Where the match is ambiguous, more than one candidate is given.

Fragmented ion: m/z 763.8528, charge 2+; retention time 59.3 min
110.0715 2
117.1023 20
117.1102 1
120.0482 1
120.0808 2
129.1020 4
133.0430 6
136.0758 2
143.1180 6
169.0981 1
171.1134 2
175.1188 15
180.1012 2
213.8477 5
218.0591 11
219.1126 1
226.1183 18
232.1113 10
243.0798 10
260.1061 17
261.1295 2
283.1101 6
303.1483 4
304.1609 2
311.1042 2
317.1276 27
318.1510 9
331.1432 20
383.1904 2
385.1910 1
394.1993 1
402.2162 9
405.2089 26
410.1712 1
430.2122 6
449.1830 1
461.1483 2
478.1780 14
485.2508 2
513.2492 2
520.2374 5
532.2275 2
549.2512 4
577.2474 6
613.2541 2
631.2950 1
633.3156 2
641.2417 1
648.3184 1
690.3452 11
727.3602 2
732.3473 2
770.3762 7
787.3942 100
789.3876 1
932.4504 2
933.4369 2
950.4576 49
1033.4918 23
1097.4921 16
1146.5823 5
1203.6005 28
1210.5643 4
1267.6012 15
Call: VC(+57.02)GLM(+15.99)YPGLDTER
P(correct): 99%
Modified residues: carbamidomethylation on C2 and oxidation on M5
Monoisotopic mass: 1525.6905 Da
Error: +0.4 ppm
Explained intensity: 80%
Bond coverage: 11 of 12
Protein match: C3/C5 convertase (DPMN_149684, A0A9D4J5J2)
Protein's organism: Dreissena polymorpha
Explained peaks:
110.0715 2 n/a
117.1023 20 n/a
117.1102 1 n/a
120.0482 1 n/a
120.0808 2 n/a
129.1020 4 n/a
133.0430 6 imm C(cam)
136.0758 2 imm Y
143.1180 6 int(GL-28)
169.0981 1 n/a
171.1134 2 int(GL)
175.1188 15 y1
180.1012 2 n/a
213.8477 5 n/a
218.0591 11 int(C(+57.02)G)
219.1126 1 n/a
226.1183 18 n/a
232.1113 10 a2
243.0798 10 n/a
260.1061 17 b2
261.1295 2 n/a
283.1101 6 int(M(+15.99)Y-28)
303.1483 4 n/a
304.1609 2 y2
311.1042 2 int(M(+15.99)Y)
317.1276 27 b3
318.1510 9 n/a
331.1432 20 int(C(+57.02)GL)
383.1904 2 int(PGLD)
385.1910 1 y7-18^2
394.1993 1 y7^2
402.2162 9 a4
405.2089 26 y3
410.1712 1 n/a
430.2122 6 b4
449.1830 1 n/a
461.1483 2 n/a
478.1780 14 int(C(+57.02)GLM(+15.99))
485.2508 2 n/a
513.2492 2 b5-64
520.2374 5 y4
532.2275 2 n/a
549.2512 4 y9^2
577.2474 6 b5
613.2541 2 n/a
631.2950 1 n/a
633.3156 2 y5
641.2417 1 n/a
648.3184 1 n/a
690.3452 11 y6
727.3602 2 n/a
732.3473 2 n/a
770.3762 7 n/a
787.3942 100 y7
789.3876 1 n/a
932.4504 2 y8-18
933.4369 2 y8-17
950.4576 49 y8
1033.4918 23 y9-64
1097.4921 16 y9
1146.5823 5 y10-64
1203.6005 28 y11-64
1210.5643 4 n/a
1267.6012 15 y11

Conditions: The biological source of the sample is Dreissena polymorpha. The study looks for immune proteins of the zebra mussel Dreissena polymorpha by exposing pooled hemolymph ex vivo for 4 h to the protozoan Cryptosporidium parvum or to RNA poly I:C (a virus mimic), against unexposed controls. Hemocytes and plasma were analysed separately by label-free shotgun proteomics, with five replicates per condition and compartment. The protease used was trypsin. Instrument: Q Exactive HF.